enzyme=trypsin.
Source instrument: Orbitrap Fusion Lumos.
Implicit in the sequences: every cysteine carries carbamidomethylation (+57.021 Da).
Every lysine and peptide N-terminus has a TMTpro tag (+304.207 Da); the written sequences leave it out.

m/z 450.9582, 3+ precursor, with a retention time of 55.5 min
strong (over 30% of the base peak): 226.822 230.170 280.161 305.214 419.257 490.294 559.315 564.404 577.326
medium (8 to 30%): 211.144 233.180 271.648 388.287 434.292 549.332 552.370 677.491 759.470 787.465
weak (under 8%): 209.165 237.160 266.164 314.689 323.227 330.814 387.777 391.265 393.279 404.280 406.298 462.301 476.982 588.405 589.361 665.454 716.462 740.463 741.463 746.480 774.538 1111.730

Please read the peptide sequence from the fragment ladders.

From precursor m/z 450.9582 and charge 3+, the neutral mass comes to 1349.853 Da.

y ions in order from the C-terminus, measured from water plus a proton (19.018):
y2 564.404: +545.386 = a gap that could be K(+304.21) + L/I
y3 677.491: +113.087 = L/I
y4 774.538: +97.047 = P
Subtracting the last y ion from MH+: 576.32 = a gap of unknown composition

In the b series, reading runs from the N-terminus and begins at a proton (1.007):
b1 419.257: +418.250 = N with the terminal +304.21
b2 490.294: +71.037 = A
b3 577.326: +87.032 = S
b5 787.465: +210.139 = a gap that could be L/I + P
How far from the last b ion to MH+ minus water? 545.38 = a gap that could be K(+304.21) + L/I

That gives NASPL<545.386>; these steps do not settle the rest. L = Leu or Ile.

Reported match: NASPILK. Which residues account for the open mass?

545.386: LK[TMTpro], 545.386 by calculation
The whole peptide comes to 1349.853 Da, against 1349.853 measured.

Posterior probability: 0.98
Peak identities: 564.404 [y2], 677.491 [y3], 774.538 [y4], 387.777 [y4²⁺], 419.257 [b1], 490.294 [b2], 577.326 [b3], 787.465 [b5], 434.292 [y1-NH3], 559.315 [b3-H2O], 391.265 [a1], 462.301 [a2], 549.332 [a3], 759.470 [a5], 211.144 [int PI], 305.214 [whole tag]